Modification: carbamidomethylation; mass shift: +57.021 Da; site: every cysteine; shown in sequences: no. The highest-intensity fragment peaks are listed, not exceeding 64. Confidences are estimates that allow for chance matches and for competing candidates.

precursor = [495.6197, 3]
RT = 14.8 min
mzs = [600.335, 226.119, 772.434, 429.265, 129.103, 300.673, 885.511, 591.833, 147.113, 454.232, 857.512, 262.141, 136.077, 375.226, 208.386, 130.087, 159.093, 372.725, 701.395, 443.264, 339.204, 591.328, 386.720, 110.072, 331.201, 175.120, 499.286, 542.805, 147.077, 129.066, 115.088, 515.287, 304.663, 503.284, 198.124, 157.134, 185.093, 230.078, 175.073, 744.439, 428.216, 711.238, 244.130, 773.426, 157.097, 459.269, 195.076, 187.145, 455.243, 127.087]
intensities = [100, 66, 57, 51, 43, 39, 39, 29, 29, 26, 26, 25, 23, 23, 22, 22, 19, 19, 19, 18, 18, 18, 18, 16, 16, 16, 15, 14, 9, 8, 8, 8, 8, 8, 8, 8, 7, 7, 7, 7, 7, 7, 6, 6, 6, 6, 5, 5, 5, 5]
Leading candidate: STAEALKAIPAEKR
Assignment confidence: unlikely, 35%
Runners-up: VGGKQPDKIWIDK selected as M+1 - unlikely, 10%
More than one sequence is compatible with the scan.
Precursor neutral mass: 1483.837 Da
Peak assignments for the first candidate:
175.120  y1
300.673  y5²⁺
386.720  b8²⁺
443.264  b9²⁺
503.284  y4
591.833  b12²⁺
600.335  y5
701.395  b7
744.439  a8
772.434  b8
885.511  b9

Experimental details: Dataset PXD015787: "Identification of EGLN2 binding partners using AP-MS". Sample source (organism): Homo sapiens. Digestion enzyme: trypsin. Which instrument and fragmentation? Q Exactive and HCD.